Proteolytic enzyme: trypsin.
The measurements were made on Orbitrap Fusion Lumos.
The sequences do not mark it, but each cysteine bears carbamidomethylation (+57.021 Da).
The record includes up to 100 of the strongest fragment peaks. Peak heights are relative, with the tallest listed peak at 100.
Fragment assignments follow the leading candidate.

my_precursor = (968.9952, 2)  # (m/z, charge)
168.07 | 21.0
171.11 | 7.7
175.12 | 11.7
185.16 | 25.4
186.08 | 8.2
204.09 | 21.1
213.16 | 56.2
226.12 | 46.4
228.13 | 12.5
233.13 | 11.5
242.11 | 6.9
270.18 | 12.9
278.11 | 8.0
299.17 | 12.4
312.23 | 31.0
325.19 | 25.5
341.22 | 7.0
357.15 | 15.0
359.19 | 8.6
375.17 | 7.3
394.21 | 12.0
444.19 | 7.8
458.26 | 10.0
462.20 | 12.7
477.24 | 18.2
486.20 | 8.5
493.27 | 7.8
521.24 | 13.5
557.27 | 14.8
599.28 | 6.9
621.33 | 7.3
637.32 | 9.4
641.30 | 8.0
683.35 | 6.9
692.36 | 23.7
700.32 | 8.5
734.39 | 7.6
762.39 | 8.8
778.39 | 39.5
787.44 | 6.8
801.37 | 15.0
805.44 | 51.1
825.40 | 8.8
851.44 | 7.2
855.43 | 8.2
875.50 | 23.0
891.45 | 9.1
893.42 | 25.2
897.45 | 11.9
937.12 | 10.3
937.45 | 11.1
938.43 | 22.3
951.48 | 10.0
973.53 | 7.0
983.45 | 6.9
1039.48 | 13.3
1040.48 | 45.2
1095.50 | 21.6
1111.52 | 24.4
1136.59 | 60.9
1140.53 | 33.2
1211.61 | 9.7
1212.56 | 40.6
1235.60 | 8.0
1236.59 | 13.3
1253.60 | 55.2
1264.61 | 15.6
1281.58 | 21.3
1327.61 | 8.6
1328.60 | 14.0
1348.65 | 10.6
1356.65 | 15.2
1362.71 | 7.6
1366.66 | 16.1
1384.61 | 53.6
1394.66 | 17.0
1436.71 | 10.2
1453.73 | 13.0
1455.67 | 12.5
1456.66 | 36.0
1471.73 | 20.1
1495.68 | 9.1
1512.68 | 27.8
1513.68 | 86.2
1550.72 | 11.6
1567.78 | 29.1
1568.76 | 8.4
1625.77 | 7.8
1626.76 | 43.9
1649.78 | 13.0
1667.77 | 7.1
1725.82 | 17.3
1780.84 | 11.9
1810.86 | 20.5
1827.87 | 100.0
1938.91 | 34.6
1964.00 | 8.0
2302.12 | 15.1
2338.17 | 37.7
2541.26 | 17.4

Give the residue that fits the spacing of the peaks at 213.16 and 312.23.
Subtraction gives 99.07, which matches the residue mass of valine (V) (99.07).

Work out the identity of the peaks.
mz,ion
175.12,y1
778.39,y7
893.42,y8
1040.48,y9
1111.52,y10
1212.56,y11
1327.61,y12
1384.61,y13
1455.67,y14
1512.68,y15
1625.77,y16
213.16,b2
312.23,b3
1649.78,b17
1495.68,y15-NH3
185.16,a2
270.18,int. VLG
299.17,int. LGAG
341.22,int. VLGA

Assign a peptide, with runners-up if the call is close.
VIVLGAGDTAFDCATSALR, almost certain